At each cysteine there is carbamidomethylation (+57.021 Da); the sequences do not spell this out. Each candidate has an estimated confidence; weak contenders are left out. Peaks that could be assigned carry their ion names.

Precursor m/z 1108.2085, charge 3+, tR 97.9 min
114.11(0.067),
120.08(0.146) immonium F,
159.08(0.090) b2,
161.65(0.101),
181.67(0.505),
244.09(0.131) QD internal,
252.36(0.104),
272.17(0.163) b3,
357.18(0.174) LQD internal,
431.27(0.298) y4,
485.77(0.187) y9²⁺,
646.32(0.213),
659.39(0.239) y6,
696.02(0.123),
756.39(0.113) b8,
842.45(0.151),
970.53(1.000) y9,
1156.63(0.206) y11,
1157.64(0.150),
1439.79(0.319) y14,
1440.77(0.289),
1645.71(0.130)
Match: SALQDAGIDYESAEASFQPSVSVPVDLDGARK
Assignment confidence: highly likely, 90%
Other possibilities: n/a
Chemical formula: C143H224N38O53
Matched intensity: 63%
Backbone bonds with an ion: 8 of 31
Protein's organism: Mycobacterium tuberculosis
Measured neutral mass: 3321.604 Da

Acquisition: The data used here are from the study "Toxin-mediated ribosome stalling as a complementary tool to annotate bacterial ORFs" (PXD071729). The sample material stems from Mycobacterium tuberculosis H37Rv. Proteins were cut into peptides with trypsin. Measurements were performed with Orbitrap Eclipse as the instrument.